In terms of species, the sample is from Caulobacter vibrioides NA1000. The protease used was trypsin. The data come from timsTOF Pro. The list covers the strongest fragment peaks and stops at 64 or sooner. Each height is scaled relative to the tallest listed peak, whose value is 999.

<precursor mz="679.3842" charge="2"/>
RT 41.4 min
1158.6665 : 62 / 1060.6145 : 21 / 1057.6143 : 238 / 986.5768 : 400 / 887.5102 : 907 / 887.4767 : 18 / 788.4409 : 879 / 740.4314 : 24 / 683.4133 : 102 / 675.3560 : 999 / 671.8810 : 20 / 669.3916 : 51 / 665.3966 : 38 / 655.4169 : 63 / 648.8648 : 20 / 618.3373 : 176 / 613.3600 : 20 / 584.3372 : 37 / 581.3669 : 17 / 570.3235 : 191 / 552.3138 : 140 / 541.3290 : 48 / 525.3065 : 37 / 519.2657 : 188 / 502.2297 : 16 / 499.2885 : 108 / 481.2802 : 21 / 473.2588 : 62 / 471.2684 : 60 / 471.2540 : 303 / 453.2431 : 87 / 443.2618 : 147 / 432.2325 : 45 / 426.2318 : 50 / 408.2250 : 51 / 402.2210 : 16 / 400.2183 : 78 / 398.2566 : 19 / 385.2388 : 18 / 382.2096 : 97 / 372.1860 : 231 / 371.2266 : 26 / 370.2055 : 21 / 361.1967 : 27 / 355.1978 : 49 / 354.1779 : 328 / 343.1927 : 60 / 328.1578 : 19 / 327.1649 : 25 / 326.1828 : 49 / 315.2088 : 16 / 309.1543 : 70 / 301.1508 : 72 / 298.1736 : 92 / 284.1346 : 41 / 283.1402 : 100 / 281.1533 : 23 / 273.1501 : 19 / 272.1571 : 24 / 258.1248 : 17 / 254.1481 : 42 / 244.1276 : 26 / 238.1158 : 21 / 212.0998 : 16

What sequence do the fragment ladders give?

The precursor ion (m/z 679.3842, charge 2+) has a neutral mass of 1356.754 Da.

y ladder (C-terminus first), start = water + proton (19.018):
y2 361.1967: +342.1789 = a gap that could be R + W
y3 432.2325: +71.0358 = A
y4 519.2657: +87.0332 = S
y5 618.3373: +99.0716 = V
y6 675.3560: +57.0187 = G
y7 788.4409: +113.0849 = L/I
y8 887.5102: +99.0693 = V
y9 986.5768: +99.0666 = V
y10 1057.6143: +71.0375 = A
y11 1158.6665: +101.0522 = T
From the last y ion to the whole peptide (MH+): 199.09 = a gap that could be A + Q

Reading from the N-terminal end, the b series starts at a proton (1.007):
b 301.1508: +300.1435 = an unassigned stretch
b 372.1860: +71.0352 = A
b 471.2540: +99.0680 = V
b 570.3235: +99.0695 = V
b 683.4133: +113.0898 = L/I
b 740.4314: +57.0181 = G

Reading, N- to C-terminus: [gap 199.09]TAVVLGVSA[gap 342.1789] (unresolved stretches are given as masses). L is written for L/I.

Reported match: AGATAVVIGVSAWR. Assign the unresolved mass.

AGA weighs 199.096, for the gap of 199.09.
WR weighs 342.180, for the gap of 342.1789.
Peptide mass: 1356.751 Da (calculated).

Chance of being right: 0.99
What each peak is:
244.13 → int. ATA
258.12 → int. AW
283.14 → b4-H2O
301.15 → b4
354.18 → b5-H2O
361.20 → y2
371.23 → int. TAVV
372.19 → b5
432.23 → y3
443.26 → a6
453.24 → b6-H2O
471.25 → b6
519.27 → y4
552.31 → b7-H2O
570.32 → b7
618.34 → y5
655.42 → a8
665.40 → b8-H2O
675.36 → y6
683.41 → b8
740.43 → b9
788.44 → y7
887.51 → y8
986.58 → y9
1057.61 → y10
1158.67 → y11